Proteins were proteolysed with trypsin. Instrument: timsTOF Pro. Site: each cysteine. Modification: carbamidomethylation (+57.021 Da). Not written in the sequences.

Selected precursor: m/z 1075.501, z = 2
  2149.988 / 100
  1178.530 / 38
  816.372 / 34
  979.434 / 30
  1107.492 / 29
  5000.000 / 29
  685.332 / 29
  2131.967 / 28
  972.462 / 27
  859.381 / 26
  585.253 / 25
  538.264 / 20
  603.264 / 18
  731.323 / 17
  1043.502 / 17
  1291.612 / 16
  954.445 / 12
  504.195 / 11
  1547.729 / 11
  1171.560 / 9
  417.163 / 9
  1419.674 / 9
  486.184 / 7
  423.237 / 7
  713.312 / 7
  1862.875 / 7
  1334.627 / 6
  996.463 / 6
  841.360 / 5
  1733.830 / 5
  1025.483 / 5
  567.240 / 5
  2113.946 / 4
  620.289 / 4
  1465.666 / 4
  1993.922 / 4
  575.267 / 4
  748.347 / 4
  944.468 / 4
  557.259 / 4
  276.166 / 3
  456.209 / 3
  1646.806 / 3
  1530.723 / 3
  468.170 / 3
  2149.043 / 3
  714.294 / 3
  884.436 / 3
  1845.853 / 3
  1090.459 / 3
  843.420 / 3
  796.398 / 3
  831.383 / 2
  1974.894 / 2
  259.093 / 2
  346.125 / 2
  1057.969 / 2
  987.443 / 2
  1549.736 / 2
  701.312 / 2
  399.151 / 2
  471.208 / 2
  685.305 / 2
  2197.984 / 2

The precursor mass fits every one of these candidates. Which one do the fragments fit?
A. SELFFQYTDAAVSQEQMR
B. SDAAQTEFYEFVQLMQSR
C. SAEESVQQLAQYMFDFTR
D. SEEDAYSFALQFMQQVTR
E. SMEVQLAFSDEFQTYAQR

SAEESVQQLAQYMFDFTR, labeled C.

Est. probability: 99%
What each peak is: y(2) 276.166, y(3) 423.237, y(4) 538.264, y(5) 685.332, y(6) 816.372, y(7) 979.434, y(8) 1107.492, y(9) 1178.530, y(10) 1291.612, y(11) 1419.674, y(12) 1547.729, y(13) 1646.806, y(14) 1733.830, y(15) 1862.875, y(16)++ 996.463, b(4) 417.163, b(5) 504.195, b(6) 603.264, b(7) 731.323, b(8) 859.381, b(9) 972.462, b(10) 1043.502, b(11) 1171.560, b(12) 1334.627, b(13) 1465.666, y(8)-NH3 1090.459, y(12)-NH3 1530.723, y(15)-NH3 1845.853, y(16)-NH3 1974.894, b(4)-H2O 399.151, b(5)-H2O 486.184, b(6)-H2O 585.253, b(7)-H2O 713.312, b(7)-NH3 714.294, b(8)-H2O 841.360, b(9)-H2O 954.445, b(10)-H2O 1025.483, a(6) 575.267, a(8) 831.383, a(9) 944.468, precursor 2149.988, int EE 259.093, int EES 346.125